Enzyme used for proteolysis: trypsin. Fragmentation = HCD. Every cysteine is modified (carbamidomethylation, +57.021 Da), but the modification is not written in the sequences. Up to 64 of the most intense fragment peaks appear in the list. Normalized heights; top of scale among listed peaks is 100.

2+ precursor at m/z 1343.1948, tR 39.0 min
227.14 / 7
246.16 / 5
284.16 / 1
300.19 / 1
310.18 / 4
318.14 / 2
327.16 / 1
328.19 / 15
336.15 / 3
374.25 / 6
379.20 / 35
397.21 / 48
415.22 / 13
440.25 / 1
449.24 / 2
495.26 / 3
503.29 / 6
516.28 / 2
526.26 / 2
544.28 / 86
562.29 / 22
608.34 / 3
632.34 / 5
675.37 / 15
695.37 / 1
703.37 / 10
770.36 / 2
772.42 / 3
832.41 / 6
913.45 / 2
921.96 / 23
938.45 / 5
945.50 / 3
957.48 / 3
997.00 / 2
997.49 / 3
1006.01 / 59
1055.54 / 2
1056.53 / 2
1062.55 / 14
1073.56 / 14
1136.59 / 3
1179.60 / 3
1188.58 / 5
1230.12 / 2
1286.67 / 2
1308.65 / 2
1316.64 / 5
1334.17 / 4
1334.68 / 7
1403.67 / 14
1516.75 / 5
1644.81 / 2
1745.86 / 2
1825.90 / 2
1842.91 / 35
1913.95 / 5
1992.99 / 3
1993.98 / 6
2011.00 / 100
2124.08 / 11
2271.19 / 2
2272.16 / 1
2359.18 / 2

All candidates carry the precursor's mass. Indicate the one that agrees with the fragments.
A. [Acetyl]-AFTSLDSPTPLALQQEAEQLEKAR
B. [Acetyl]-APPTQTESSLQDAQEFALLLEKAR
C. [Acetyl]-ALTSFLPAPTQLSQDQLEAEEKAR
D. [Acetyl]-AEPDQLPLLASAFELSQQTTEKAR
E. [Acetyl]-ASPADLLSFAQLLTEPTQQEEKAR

C
Number of matched b and y ions: 8 for A, 4 for B, 31 for C, 4 for D and 6 for E.

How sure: 99%
Matched peaks:
b2: 227.14
y2: 246.16
a3: 300.19
b3-H2O: 310.18
int TSF-H2O: 318.14
int PTQ: 327.16
b3: 328.19
int TSF: 336.15
y3: 374.25
b4-H2O: 397.21
b4: 415.22
int PTQL: 440.25
int LTSF: 449.24
int PAPTQ: 495.26
y4: 503.29
b5-H2O: 544.28
b5: 562.29
int PAPTQL: 608.34
y5: 632.34
b6: 675.37
y6: 703.37
b7: 772.42
y7: 832.41
y16-NH3(2+): 913.45
y16(2+): 921.96
y8: 945.50
y17(2+): 957.48
y18-H2O(2+): 997.00
y18-NH3(2+): 997.49
y18(2+): 1006.01
y9-H2O: 1055.54
y9-NH3: 1056.53
y19(2+): 1062.55
y9: 1073.56
y21(2+): 1179.60
y10: 1188.58
y22(2+): 1230.12
y23(2+): 1286.67
y11: 1316.64
precursor-H2O(2+): 1334.17
precursor-NH3(2+): 1334.68
y12: 1403.67
y13: 1516.75
y14: 1644.81
y15: 1745.86
y16-NH3: 1825.90
y16: 1842.91
y17: 1913.95
y18-H2O: 1992.99
y18-NH3: 1993.98
y18: 2011.00
y19: 2124.08